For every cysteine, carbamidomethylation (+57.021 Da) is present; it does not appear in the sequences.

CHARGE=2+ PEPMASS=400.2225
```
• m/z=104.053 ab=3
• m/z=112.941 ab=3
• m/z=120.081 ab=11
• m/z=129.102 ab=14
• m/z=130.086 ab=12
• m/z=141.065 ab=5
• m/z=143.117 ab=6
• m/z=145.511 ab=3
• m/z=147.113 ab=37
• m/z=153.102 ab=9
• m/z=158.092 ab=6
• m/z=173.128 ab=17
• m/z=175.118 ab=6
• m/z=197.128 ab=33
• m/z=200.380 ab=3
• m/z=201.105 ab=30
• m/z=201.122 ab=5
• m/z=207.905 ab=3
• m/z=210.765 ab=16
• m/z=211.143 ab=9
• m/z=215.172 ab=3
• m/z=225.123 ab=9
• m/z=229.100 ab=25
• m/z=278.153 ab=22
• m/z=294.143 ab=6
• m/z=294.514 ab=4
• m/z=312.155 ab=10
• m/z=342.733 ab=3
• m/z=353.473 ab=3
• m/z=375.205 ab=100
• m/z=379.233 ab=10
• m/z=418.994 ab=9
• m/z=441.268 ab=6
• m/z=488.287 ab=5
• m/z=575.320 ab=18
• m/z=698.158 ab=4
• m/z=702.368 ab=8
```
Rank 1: [Gln->pyro-Glu]-QLSLPMK
How sure: very strong, 99%
Could also be: n/a
Chemical formula: C36H62N8O10S
Mass error: -0.6 ppm
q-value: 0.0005
Precursor neutral mass: 798.430 Da
Ion assignments: 147.113: y1, 278.153: y2, 375.205: y3, 488.287: y4, 575.320: y5, 225.123: b2, 312.155: b3, 129.102: y1-H2O, 130.086: y1-NH3, 294.143: b3-H2O, 197.128: a2, 173.128: int. LS-CO, 201.105: int. PM-CO, 201.122: int. LS, 211.143: int. LP, 229.100: int. PM, 104.053: M immonium

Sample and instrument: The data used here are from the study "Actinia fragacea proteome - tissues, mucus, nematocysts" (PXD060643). Sample origin: Actinia fragacea. Recorded for this sample: material: nematocysts; extract: SDT buffer protein extract, trypsin digest. Digestion of the proteins employed trypsin. The spectra were recorded on Q Exactive HF.